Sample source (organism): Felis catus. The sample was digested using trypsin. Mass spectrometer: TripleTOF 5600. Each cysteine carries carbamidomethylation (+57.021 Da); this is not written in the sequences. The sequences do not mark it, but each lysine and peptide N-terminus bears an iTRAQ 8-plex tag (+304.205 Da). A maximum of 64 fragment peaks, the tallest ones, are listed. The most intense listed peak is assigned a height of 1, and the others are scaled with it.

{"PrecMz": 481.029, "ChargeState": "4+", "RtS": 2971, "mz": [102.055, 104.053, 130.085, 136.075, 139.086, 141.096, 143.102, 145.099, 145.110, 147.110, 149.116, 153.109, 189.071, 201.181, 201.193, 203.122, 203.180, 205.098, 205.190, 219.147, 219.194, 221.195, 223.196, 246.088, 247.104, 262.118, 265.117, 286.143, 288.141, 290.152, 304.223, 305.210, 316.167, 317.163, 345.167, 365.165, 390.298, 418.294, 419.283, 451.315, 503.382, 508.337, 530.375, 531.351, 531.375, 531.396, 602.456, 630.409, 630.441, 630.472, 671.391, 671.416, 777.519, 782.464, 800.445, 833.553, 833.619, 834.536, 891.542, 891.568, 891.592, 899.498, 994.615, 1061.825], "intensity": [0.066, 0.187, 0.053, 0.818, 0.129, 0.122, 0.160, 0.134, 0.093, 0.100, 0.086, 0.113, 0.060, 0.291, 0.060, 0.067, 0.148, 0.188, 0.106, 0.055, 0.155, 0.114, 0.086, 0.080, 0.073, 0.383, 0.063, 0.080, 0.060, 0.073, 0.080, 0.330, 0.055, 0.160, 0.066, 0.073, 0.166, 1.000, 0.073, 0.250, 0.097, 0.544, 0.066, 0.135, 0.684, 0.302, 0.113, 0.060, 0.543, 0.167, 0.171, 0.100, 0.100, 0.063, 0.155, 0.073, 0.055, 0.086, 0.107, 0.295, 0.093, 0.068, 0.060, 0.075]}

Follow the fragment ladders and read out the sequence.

For the precursor at m/z 481.029 in charge state 4+, the neutral mass is 1920.087 Da.

y series, read from the C-terminus, beginning at water plus a proton (19.018):
y1 451.315: +432.297 = K(+304.21)
y2 508.337: +57.022 = G
y3 671.391: +163.054 = Y
y4 800.445: +129.054 = E
y5 899.498: +99.053 = V
From the last y ion to the intact peptide (MH+): 1021.60 = residues left unassigned

b ions, from the N-terminus, starting at a proton (1.007):
b1 418.294: +417.287 = L/I with the terminal +304.21
b2 531.375: +113.081 = L/I
b3 630.441: +99.066 = V
b4 777.519: +147.078 = F
b5 834.536: +57.017 = G
b6 891.568: +57.032 = G

Between the cleavages of b 891.568 and y 899.498, by the precursor mass: 131.04 = M

Result: LLVFGGMVEYGK, 1920.100 Da (calculated). Note that the steps do not separate L from I.

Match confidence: 99%
Identified fragments:
ion	m/z
y1	451.315
y2	508.337
y3	671.391
y4	800.445
y5	899.498
b1	418.294
b2	531.375
b3	630.441
b4	777.519
b5	834.536
b6	891.568
a1	390.298
a2	503.382
a3	602.456
GGM internal	246.088
FGG internal	262.118
imm(E)	102.055
imm(M)	104.053
imm(Y)	136.075
intact tag	305.210